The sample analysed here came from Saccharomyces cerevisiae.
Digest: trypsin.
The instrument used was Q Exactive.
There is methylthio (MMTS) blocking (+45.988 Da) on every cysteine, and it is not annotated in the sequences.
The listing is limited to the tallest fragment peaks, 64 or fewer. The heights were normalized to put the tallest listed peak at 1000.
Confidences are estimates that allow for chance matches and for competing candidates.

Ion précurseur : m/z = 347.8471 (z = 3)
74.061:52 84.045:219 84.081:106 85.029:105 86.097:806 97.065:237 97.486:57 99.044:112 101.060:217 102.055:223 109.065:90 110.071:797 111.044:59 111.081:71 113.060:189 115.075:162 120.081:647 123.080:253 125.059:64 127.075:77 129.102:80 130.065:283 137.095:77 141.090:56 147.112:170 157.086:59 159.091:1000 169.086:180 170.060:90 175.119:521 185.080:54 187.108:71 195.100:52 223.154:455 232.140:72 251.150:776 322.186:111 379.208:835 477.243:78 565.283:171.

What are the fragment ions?
- y(1), 175.119
- y(2), 322.186
- y(3), 379.208
- y(4), 565.283
- b(2), 251.150
- b(4), 477.243
- a(2), 223.154
- imm E-H2O, 84.045
- imm L/I, 86.097
- imm E, 102.055
- imm H, 110.071
- imm F, 120.081
- imm W, 159.091

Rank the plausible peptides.
* HLPEWGFR - confident

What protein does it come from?
Dolichyl-phosphate-mannose--protein mannosyltransferase 3 (PMT3, P47190), residues 492 to 499.